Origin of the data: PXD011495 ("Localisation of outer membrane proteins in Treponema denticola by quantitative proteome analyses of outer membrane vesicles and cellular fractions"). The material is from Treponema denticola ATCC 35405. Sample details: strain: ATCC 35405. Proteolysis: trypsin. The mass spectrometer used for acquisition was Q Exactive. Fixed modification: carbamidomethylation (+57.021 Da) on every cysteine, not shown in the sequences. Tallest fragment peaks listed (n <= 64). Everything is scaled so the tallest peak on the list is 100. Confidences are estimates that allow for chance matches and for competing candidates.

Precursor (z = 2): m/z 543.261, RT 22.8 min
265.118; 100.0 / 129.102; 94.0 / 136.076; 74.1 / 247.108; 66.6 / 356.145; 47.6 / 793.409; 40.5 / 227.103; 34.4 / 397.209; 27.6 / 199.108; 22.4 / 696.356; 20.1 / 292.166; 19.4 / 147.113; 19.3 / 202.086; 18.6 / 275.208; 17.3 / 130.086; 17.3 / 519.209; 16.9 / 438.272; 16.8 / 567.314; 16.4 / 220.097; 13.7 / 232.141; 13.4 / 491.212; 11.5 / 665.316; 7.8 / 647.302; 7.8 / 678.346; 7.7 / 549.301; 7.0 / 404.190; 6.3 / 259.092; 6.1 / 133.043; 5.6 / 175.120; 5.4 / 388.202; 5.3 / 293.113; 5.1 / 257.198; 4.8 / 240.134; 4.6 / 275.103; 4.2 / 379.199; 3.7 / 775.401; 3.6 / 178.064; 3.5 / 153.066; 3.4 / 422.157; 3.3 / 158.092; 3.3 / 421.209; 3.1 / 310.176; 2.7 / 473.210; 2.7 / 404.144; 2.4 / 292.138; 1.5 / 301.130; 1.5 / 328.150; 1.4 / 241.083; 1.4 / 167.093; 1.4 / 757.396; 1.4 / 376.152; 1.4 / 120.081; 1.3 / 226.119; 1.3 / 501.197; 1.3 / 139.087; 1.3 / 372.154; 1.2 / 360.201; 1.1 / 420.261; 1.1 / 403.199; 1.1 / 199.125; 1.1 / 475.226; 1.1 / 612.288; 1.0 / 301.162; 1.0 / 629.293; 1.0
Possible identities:
1. EYPEEYKK, 99%
Formula: C50H72N10O17 | Theoretical neutral mass: 1084.5077 Da | Share of listed intensity explained: 79% | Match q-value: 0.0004 | From protein: HD domain-containing protein (TDE_1299, Q73N57) | Observed mass: 1084.507 Da
Ions assigned:
y_1-H2O 129.102
y_1-NH3 130.086
imm. Y 136.076
y_1 147.113
int PE-CO 199.108
int PE 227.103
int EE-H2O 241.083
y_2-H2O 257.198
int EE 259.092
a_2 265.118
b_2-H2O 275.103
y_2 275.208
int YK 292.166
b_2 293.113
int PEE 356.145
b_3-H2O 372.154
y_6-H2O 2+ 388.202
y_6 2+ 397.209
int EYK-H2O 403.199
int EEY-H2O 404.144
y_3-H2O 420.261
int EYK 421.209
int EEY 422.157
y_3 438.272
a_4 491.212
b_4-H2O 501.197
b_4 519.209
y_4-H2O 549.301
y_4 567.314
int PEEYK 647.302
y_5-H2O 678.346
y_5 696.356
y_6-H2O 775.401
y_6 793.409